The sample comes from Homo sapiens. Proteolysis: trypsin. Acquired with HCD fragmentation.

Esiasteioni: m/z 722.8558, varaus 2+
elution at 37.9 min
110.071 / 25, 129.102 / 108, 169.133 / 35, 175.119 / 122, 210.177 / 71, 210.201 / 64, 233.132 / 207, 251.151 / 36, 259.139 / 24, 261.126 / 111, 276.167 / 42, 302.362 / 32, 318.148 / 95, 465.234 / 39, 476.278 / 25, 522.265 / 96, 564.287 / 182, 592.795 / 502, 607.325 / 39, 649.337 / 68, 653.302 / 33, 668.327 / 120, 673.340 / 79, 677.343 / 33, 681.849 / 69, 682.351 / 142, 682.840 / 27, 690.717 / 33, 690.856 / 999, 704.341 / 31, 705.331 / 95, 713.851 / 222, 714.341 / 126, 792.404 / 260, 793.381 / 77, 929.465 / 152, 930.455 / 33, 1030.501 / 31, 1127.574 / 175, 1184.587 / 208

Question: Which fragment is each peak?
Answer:
y1 175.119
y2 276.167
y4 476.278
y5 607.325
y7 792.404
y8 929.465
y8^2 465.234
y9 1030.501
y10 1127.574
y10^2 564.287
y11 1184.587
y11^2 592.795
y12^2 649.337
b2 261.126
b3 318.148
b6 653.302
y2-NH3 259.139
a2 233.132
precursor-CH4SO^2 690.856
precursor-H2O^2 713.851
precursor-NH3^2 714.341
Imm-H 110.071

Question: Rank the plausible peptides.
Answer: M[Oxidation]IGPTHGQMTVTR
Match probability: 99%
Could also be: nothing close

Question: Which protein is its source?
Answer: Tyrosine-protein kinase JAK1 (JAK1, P23458), residues 1091 to 1103.